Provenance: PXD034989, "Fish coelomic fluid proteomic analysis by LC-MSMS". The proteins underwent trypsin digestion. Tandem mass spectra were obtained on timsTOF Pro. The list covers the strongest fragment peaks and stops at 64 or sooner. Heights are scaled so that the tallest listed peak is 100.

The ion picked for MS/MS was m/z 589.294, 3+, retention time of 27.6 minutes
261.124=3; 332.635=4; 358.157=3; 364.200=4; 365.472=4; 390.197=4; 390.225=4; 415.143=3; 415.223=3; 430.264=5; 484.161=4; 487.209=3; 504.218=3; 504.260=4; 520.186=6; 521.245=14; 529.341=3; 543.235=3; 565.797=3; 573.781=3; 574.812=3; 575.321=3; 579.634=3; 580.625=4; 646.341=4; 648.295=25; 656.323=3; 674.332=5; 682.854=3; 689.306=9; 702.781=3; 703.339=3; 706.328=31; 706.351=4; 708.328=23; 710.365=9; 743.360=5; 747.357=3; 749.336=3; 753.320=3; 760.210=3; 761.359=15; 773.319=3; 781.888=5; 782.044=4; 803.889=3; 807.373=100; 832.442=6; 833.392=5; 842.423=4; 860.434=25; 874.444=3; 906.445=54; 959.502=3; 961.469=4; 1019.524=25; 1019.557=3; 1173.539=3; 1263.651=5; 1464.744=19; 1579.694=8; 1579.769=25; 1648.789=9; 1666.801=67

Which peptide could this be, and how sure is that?
VSDTTDKIVTGQMQSR
Estimated confidence: very high

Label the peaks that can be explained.
m/z 807.373: y7+
m/z 1666.801: y15+
m/z 906.445: y8+
m/z 706.328: y6+
m/z 1579.769: y14+
m/z 860.434: b8+
m/z 1019.524: y9+
m/z 1464.744: y13+
m/z 521.245: y4+
m/z 1648.789: y15-H2O+
m/z 689.306: y6-NH3+
m/z 832.442: a8+
m/z 842.423: b8-H2O+
m/z 959.502: b9+
m/z 747.357: b7+
m/z 565.797: y10-NH3++
m/z 504.218: y4-NH3+

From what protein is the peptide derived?
Vitellogenin 3, phosvitinless (vtg3, A0A6P6KWK8, Carassius auratus), residues 267 to 282; number of other genes with the same peptide: 20.